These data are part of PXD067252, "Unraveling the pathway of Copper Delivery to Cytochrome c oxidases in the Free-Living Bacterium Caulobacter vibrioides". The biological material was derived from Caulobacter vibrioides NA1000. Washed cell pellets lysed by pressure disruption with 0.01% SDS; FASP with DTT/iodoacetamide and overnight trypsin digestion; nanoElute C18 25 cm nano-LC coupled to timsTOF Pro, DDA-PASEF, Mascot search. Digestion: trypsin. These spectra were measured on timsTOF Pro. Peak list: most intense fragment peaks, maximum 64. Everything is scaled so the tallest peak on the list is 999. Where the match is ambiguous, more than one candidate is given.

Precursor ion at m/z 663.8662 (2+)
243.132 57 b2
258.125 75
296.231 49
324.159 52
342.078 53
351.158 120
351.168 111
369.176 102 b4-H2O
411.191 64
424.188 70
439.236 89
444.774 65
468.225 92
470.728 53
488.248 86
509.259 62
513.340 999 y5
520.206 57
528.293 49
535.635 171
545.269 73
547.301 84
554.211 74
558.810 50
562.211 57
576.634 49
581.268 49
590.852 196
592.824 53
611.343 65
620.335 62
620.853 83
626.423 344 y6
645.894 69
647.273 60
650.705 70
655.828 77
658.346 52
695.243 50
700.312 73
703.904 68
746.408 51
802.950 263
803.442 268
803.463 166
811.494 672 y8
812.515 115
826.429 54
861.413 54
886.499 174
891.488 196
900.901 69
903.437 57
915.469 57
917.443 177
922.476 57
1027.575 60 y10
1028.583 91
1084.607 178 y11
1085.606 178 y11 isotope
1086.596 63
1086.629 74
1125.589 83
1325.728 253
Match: ELGSQ[Deamidated]GQIPGLVK (fair, 80%)